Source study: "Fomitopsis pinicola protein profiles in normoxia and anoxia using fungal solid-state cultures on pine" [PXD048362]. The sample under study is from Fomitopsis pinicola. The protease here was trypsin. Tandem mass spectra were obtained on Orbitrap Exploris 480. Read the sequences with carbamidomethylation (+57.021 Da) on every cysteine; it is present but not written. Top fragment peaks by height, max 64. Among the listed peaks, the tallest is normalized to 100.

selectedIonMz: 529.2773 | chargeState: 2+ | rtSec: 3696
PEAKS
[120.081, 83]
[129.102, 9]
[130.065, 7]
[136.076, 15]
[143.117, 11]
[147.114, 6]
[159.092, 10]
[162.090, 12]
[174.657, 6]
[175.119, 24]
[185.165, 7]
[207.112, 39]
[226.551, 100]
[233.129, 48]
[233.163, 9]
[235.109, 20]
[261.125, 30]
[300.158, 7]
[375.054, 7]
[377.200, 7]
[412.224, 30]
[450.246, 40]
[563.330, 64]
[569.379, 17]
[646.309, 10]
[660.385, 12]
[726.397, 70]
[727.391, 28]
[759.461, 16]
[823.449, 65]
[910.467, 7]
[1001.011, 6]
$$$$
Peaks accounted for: imm. F at 120.08, y(5) at 726.40, y(6) at 823.45, y(4) at 563.33, PY-CO internal at 233.13, y(3) at 450.25, a(2) at 207.11, y(6)^2 at 412.22, PY internal at 261.13, y(1) at 175.12, b(2) at 235.11, imm. Y at 136.08, y(7) at 910.47
Possible peptides:
1. FSPYIFQR, probability 99%
Calculated mass: 1056.5393 Da
Share of listed intensity explained: 65%
Backbone bonds with an ion: 6 of 7
Measured neutral mass: 1056.540 Da
Stretches of unproven order: F6-Q7